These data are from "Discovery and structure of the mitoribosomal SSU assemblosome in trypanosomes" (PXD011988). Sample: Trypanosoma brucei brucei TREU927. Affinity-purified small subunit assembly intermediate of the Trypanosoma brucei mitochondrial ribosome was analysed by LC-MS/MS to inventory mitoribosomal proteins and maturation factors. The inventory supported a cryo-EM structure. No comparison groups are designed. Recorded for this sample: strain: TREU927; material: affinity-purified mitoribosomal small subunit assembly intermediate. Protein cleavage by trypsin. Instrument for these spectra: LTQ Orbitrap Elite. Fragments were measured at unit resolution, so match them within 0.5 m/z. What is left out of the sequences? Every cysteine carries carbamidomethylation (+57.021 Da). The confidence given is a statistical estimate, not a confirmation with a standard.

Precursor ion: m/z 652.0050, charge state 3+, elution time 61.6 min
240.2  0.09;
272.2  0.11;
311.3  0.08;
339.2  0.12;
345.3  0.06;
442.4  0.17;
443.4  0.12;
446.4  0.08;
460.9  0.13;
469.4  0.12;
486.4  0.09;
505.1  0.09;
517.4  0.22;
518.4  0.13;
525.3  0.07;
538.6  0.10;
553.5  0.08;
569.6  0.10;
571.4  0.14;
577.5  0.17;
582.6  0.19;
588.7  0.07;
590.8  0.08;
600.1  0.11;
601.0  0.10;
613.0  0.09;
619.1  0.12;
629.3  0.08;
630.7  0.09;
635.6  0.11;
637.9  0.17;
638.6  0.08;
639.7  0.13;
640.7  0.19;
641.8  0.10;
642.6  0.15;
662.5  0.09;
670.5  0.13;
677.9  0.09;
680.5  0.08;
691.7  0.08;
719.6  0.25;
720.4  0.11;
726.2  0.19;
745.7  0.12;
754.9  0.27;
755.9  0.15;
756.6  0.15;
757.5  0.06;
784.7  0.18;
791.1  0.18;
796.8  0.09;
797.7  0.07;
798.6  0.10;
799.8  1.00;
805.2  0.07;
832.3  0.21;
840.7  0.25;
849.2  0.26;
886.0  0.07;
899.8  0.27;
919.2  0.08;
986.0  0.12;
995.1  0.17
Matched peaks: 799.8 y13++; 899.8 y15++; 754.9 b13++; 849.2 y14++; 719.6 b12++; 517.4 y5; 726.2 y12++; 637.9 b11++; 469.4 y8++; 339.2 b4-H2O; 240.2 b3-H2O; 446.4 y4; 680.5 y6; 345.3 y3
Top candidate: GVTVFDELRQEYATAVR [99%]
Mods: none
Calculated mass: 1952.9956 Da
Mass error: -1.2 ppm
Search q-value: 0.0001
Source protein: Kinetoplast ribosomal PPR-repeat containing protein 3 (Tb04.3I12.210, Q583F7)
Location: 491-507
Species: Trypanosoma brucei
Observed mass: 1952.993 Da
Order not shown by the fragments: G1-V2, D6-R9, Q10-E11, A15-R17